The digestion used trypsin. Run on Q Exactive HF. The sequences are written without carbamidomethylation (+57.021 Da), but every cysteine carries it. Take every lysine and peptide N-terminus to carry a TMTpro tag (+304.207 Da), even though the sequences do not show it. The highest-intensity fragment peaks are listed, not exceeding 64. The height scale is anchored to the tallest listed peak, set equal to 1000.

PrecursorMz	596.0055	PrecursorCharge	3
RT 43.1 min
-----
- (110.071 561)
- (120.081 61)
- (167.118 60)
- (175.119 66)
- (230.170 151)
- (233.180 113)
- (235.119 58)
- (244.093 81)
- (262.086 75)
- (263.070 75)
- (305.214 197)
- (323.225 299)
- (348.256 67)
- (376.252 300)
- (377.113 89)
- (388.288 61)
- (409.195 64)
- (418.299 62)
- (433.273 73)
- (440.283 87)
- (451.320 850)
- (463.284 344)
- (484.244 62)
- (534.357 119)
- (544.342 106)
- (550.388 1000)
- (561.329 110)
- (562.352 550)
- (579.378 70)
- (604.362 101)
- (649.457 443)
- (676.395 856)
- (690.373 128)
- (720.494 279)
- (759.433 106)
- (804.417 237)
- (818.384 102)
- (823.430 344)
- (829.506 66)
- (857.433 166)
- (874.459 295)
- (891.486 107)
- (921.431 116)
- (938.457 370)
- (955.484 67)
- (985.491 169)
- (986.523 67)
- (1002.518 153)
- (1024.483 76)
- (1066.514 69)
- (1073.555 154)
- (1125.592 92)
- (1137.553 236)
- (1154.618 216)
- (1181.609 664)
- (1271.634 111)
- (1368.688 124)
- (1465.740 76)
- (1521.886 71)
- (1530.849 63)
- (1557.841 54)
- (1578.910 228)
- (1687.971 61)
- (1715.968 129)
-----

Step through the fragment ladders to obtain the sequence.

The precursor ion (m/z 596.0055, charge 3+) has a neutral mass of 1784.995 Da.

y ions in order from the C-terminus, measured from water plus a proton (19.018):
y1 451.320: +432.302 = K(+304.21)
y2 550.388: +99.068 = V
y3 649.457: +99.069 = V
y4 720.494: +71.037 = A
Last y ion to whole peptide (MH+): 1065.51 = an open gap

The b ions, taken from the N-terminus, build up from a proton (1.007):
b1 376.252: +375.245 = A with the terminal +304.21
b2 463.284: +87.032 = S
b3 562.352: +99.068 = V
b4 676.395: +114.043 = N
b5 823.430: +147.035 = M(+15.99)
b6 938.457: +115.027 = D
b7 1066.514: +128.057 = Q
b8 1137.553: +71.039 = A
From the final b ion to the whole peptide (MH+ minus water): 630.44 = an open gap

The spectrum is assigned to ASVNM[Oxidation]DQAVVK, calculated mass 1784.995 Da.

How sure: secure, 99%
Fragment annotation: y1 451.32 | y2 550.39 | y3 649.46 | y4 720.49 | b1 376.25 | b2 463.28 | b3 562.35 | b4 676.40 | b5 823.43 | b6 938.46 | b7 1066.51 | b8 1137.55 | b3-H2O 544.34 | b5-CH4SO 759.43 | b6-CH4SO 874.46 | b6-NH3 921.43 | b7-CH4SO 1002.52 | b8-CH4SO 1073.56 | a1 348.26 | a3 534.36 | internal DQ 244.09 | internal NM[Oxidation] 262.09 | internal M[Oxidation]D 263.07 | internal NM[Oxidation]D 377.11 | cleaved tag 305.21